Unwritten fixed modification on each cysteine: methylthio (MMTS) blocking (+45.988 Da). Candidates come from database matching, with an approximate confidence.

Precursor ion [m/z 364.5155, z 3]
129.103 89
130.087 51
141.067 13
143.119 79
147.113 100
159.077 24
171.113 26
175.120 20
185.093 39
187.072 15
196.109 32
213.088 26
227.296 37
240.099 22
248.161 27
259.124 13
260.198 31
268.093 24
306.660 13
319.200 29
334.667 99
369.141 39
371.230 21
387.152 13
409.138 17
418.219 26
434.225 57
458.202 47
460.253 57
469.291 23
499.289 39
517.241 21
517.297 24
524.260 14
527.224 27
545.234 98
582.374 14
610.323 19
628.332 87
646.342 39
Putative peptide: ARDDSLDATK
Confidence: 0.99
Competing matches: none
Modified residues: none | Calculated monoisotopic mass: 1090.5255 Da | Mass error: -0.7 ppm | Intensity explained: 37% | Backbone bonds with an ion: 6 of 9 | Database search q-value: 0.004 | Measured neutral mass: 1090.525 Da | Residues the ladder does not order: A1-D4
Fragment annotation: 147.113 y1 | 248.161 y2 | 319.200 y3 | 434.225 y4 | 458.202 b4 | 545.234 b5 | 129.103 y1-H2O | 130.087 y1-NH3 | 527.224 b5-H2O | 517.241 a5

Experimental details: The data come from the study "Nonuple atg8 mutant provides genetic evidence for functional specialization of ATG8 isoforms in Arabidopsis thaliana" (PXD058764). Organism of origin: Arabidopsis thaliana. The sample: strain: Col-0; material: seedlings, 7-day-old; extract: streptavidin pull-down of biotinylated proteins, on-bead trypsin digest. Proteins were proteolysed with trypsin. The spectra come from Orbitrap Exploris 480, and fragmentation was by HCD.